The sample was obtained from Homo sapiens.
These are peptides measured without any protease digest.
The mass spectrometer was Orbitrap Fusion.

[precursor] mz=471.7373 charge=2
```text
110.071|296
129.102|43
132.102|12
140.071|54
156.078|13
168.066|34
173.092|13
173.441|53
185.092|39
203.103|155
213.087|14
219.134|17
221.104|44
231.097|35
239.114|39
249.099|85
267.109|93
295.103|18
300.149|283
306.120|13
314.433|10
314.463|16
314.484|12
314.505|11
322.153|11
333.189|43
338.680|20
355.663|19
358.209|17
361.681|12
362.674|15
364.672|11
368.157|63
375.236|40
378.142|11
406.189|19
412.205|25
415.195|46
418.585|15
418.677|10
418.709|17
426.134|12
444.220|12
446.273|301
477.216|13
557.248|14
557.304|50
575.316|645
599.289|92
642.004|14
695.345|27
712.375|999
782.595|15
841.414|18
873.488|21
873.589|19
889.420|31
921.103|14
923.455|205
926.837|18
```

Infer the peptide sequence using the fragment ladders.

A neutral mass of 941.460 Da follows from the precursor at m/z 471.7373 with charge 2+.

y ions: C-terminus first, starting mass water plus a proton (19.018):
y1 132.102: +113.084 = L/I
y2 219.134: +87.032 = S
y3 375.236: +156.102 = R
y4 446.273: +71.037 = A
y5 575.316: +129.043 = E
y6 712.375: +137.059 = H
y7 841.414: +129.039 = E
Gap between the last y ion and the whole peptide (MH+): 101.05 = T

The b ladder begins at 1.007 (a proton) and is read from the N-terminus:
b2 231.097: +230.090 = a gap that fits E + T, or M + V (order open)
b3 368.157: +137.060 = H

The peptide assignment is TEHEARSI, for which the calculated mass is 941.457 Da. The ladders do not distinguish L from I.

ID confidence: 99%
Ion assignments:
132.102,y1
219.134,y2
375.236,y3
446.273,y4
575.316,y5
712.375,y6
841.414,y7
231.097,b2
368.157,b3
362.674,b6 2+
406.189,b7 2+
358.209,y3-NH3
557.304,y5-H2O
695.345,y6-NH3
412.205,y7-H2O 2+
213.087,b2-H2O
203.103,a2
239.114,int EH-CO
249.099,int EH-H2O
267.109,int EH
444.220,int EARS
110.071,immonium H